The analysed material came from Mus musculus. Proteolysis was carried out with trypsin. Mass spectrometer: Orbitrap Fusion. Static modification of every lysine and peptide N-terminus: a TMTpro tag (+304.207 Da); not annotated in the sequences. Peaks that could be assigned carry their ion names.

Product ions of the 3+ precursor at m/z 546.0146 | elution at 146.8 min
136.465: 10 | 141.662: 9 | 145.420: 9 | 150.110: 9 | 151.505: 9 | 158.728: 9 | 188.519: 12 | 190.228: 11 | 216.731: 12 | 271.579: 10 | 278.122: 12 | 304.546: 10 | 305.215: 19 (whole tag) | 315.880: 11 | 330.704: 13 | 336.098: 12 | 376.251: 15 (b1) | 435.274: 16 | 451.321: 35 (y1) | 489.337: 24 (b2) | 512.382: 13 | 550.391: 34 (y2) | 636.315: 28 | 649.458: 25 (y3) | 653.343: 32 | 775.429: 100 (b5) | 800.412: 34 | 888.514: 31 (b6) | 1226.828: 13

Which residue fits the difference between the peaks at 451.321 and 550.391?
Spacing 99.070 -> valine (V), residue mass 99.068.

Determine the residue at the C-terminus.
That is lysine (K).

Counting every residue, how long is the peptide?
Length: 10 residues.

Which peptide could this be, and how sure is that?
ALNGDLVVVK
Certainty: 0.99
Lower-ranked matches: -